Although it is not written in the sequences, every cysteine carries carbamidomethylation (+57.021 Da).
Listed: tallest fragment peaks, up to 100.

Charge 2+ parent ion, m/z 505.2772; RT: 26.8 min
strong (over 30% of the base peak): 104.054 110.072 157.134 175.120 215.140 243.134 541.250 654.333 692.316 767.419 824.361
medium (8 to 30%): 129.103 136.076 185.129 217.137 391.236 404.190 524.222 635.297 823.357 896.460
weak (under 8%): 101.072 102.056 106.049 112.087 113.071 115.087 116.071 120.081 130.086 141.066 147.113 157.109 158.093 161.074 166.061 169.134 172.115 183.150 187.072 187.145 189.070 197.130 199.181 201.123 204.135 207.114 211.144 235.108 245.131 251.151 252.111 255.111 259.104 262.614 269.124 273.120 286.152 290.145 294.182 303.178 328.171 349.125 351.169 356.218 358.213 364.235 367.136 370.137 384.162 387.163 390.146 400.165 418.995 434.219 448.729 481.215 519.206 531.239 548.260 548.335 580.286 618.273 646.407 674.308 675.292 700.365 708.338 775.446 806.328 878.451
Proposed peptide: LELIHNDR (secure, 99%)
Formula: C43H72N14O14
Mass error: +4.6 ppm
Matched intensity: 50%
Cleavages seen: 7 of 7
From protein: VOC domain-containing protein (HMPREF9195_01523, A0AA87NQT1)
Residues: 52-59
Residues whose order the peaks leave open: none
Matched peaks: E immonium 102.056, H immonium 110.072, R-17 immonium 112.087, y1-18 157.109, y1-17 158.093, y1 175.120, a2 215.140, b2 243.134, int(IH) 251.151, int(HN) 252.111, y4-17^2 262.614, y2-17 273.120, y2 290.145, b3 356.218, int(LIH) 364.235, int(HND) 367.136, y3-17 387.163, y3 404.190, y7^2 448.729, y4-17 524.222, y4 541.250, y5 654.333, y6 767.419, y7-18 878.451, y7 896.460

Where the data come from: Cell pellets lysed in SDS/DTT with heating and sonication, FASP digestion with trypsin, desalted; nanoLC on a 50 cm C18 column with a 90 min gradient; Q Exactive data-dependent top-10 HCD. Conditions of this sample: material: cell pellet. The peptides result from digestion with trypsin. The measurements were made on Q Exactive.